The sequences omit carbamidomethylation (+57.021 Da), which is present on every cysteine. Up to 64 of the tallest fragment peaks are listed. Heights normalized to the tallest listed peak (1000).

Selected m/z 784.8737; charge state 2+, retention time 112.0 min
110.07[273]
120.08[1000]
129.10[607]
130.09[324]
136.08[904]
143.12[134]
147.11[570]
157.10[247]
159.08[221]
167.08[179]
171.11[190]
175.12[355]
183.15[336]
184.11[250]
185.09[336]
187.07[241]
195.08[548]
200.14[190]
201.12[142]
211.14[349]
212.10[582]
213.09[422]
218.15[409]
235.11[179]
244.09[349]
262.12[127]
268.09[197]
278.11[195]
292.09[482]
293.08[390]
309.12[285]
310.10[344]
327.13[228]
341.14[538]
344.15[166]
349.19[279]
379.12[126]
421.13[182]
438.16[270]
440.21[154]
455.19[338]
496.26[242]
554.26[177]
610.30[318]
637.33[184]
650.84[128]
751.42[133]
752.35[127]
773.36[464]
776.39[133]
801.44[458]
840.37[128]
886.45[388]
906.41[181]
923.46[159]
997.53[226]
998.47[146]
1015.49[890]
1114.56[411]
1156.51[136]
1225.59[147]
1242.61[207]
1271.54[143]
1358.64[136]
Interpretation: NPDQVELYNFMAK
Conf.: almost certain
Mods: none
Elemental formula: C70H105N17O22S
Theoretical neutral mass: 1567.7341 Da
Precursor error: -0.8 ppm
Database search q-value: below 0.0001
From protein: Methionine--tRNA ligase, cytoplasmic (MARS1, A0A671Y775)
Protein's organism: Sparus aurata
Precursor neutral mass: 1567.733 Da
Order taken from the database: N1-P2
Peak assignments: 120.08 (Imm-F), 136.08 (Imm-Y), 1015.49 (y8+), 129.10 (y1-H2O+), 212.10 (b2+), 147.11 (y1+), 195.08 (b2-NH3+), 341.14 (internal PDQ), 773.36 (y6+), 213.09 (internal PD), 1114.56 (y9+), 218.15 (y2+), 886.45 (y7+), 244.09 (internal DQ), 310.10 (b3-NH3+), 455.19 (b4+), 185.09 (internal PD-CO), 130.09 (y1-NH3+), 610.30 (y5+), 309.12 (b3-H2O+), 349.19 (y3+), 438.16 (b4-NH3+), 184.11 (a2+), 496.26 (y4+), 327.13 (b3+), 1242.61 (y10+), 278.11 (internal YN), 200.14 (y2-H2O+), 554.26 (b5+), 440.21 (internal PDQV), 1225.59 (y10-NH3+), 201.12 (y2-NH3+), 262.12 (internal NF)

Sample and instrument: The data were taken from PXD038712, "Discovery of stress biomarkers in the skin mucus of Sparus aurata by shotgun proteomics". Biological source: Sparus aurata. The sample: material: skin mucus; treatment: hypoxia. Proteins were proteolysed with trypsin. What were the spectra measured on? Q Exactive.